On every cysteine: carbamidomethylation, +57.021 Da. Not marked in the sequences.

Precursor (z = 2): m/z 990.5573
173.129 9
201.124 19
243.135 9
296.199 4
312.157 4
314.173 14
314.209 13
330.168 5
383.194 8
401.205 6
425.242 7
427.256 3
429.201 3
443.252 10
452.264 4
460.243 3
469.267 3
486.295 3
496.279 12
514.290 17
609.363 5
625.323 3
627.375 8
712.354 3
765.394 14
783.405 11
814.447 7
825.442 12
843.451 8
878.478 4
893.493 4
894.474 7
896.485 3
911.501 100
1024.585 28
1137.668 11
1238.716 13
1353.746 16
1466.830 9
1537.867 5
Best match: SLLEALDTILPPTRPTDK
ID confidence: 0.99
Monoisotopic mass: 1979.0939 Da
Precursor mass error: +3.1 ppm
Explained intensity: 89%
Bond coverage: 11 of 17
Organism: Homo sapiens
Precursor neutral mass: 1979.100 Da
Residues the ladder does not order: S1-L2, P12-R14, P15-K18
Fragment annotation: 911.501 = y8 | 1024.585 = y9 | 201.124 = b2 | 514.290 = b5 | 1353.746 = y12 | 314.173 = int(LEA) | 1238.716 = y11 | 314.209 = b3 | 496.279 = b5-H2O | 825.442 = b8-H2O | 1137.668 = y10 | 443.252 = b4 | 243.135 = int(LE) | 173.129 = a2 | 1466.830 = y13 | 627.375 = b6 | 843.451 = b8 | 814.447 = y7 | 425.242 = b4-H2O | 894.474 = y8-NH3 | 401.205 = int(ALDT) | 1537.867 = y14 | 330.168 = int(LDT) | 609.363 = b6-H2O | 452.264 = int(PPTR) | 296.199 = b3-H2O | 893.493 = y8-H2O | 312.157 = int(LDT-H2O) | 429.201 = int(EALD) | 486.295 = a5 | 460.243 = y4 | 427.256 = int(LLEA)

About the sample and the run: The sample derives from Homo sapiens. The sample: clinical group: histologically normal; time: adult; material: heart; extract: basic reversed-phase peptide fractionation; method: basic reversed-phase fractionation, LTQ Orbitrap Velos; fraction: 16. Fragmentation method: HCD.